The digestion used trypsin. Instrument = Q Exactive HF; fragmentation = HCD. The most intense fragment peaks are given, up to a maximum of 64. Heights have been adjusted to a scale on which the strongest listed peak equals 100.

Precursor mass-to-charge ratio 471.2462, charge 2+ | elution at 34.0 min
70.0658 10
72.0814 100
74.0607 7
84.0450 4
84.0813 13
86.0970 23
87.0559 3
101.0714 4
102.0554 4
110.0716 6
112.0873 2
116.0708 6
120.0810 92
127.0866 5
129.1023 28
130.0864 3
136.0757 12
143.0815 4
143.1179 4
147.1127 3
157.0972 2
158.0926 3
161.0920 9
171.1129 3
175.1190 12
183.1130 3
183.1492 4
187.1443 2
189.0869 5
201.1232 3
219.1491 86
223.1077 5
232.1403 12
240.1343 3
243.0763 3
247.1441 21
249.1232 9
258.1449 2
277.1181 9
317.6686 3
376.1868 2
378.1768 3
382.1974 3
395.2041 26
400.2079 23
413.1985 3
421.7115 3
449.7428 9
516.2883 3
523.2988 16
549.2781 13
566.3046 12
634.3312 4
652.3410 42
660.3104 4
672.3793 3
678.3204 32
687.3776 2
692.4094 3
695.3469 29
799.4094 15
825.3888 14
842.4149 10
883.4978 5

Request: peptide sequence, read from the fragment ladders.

At charge 2+, a precursor m/z of 471.2462 gives a neutral mass of 940.478 Da.

y ladder from the C-terminus, baseline water + proton = 19.018:
y1 175.1190: +156.1012 = R
y2 232.1403: +57.0213 = G
y3 395.2041: +163.0638 = Y
y4 566.3046: +171.1005 = K(+43.01)
y5 695.3469: +129.0423 = E
y6 842.4149: +147.0680 = F
MH+ minus the last y ion: 99.07 = V

Reading the b ions from the N-terminus, with a proton (1.007) as the start:
b2 247.1441: +246.1368 = a gap consistent with F + V
b3 376.1868: +129.0427 = E

Peptide match VFEK[Carbamyl]YGR; calc. mass 940.477 Da.

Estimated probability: 0.90
Ion assignments:
72.0814 Imm-V
120.0810 Imm-F
219.1491 a(2)
678.3204 y(5)-NH3
695.3469 y(5)
395.2041 y(3)
247.1441 b(2)
825.3888 y(6)-NH3
549.2781 y(4)-NH3
136.0757 Imm-Y
566.3046 y(4)
232.1403 y(2)
175.1190 y(1)
842.4149 y(6)
249.1232 internal FE-CO
277.1181 internal FE
84.0450 Imm-E-H2O
102.0554 Imm-E
378.1768 y(3)-NH3
158.0926 y(1)-NH3
421.7115 y(6)++
413.1985 y(6)-NH3++
376.1868 b(3)
112.0873 Imm-R-NH3